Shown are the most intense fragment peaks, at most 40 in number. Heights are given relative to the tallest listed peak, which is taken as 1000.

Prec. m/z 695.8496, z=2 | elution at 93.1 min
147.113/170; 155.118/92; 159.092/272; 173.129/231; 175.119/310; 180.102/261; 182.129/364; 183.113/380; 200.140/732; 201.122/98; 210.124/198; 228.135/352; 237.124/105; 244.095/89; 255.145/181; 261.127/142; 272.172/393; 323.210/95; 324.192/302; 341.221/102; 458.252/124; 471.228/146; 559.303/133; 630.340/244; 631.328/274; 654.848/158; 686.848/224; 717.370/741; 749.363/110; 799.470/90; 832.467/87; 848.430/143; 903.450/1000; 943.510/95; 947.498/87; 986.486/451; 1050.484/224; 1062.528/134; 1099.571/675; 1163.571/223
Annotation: 903.450 y7+ | 717.370 y6+ | 200.140 a2+ | 1099.571 y9-CH4SO+ | 986.486 y8-CH4SO+ | 272.172 y2+ | 228.135 b2+ | 175.119 y1+ | 324.192 b3-NH3+ | 159.092 immonium W | 630.340 y5+ | 686.848 precursor-H2O++ | 1050.484 y8+ | 1163.571 y9+ | 210.124 b2-H2O+ | 255.145 y2-NH3+ | 471.228 b4-NH3+ | 261.127 internal LM[Oxidation] | 559.303 y4+ | 458.252 y3+ | 341.221 b3+ | 323.210 b3-H2O+
Shortlist: {"QVLM[Oxidation]WSATWPR": "99%"}
Modified residues: oxidation on M4; Chemical formula: C64H95N17O16S; Intensity explained: 71%; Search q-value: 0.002; Precursor neutral mass: 1389.685 Da

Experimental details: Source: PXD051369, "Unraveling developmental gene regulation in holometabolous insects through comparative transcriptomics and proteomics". Sample origin: Bombyx mori. Sample details: material: whole animal; time: pupa, day 3 post-pupation; stage: pupa. Digested with trypsin. Fragmentation: HCD; instrument: Orbitrap Exploris 480.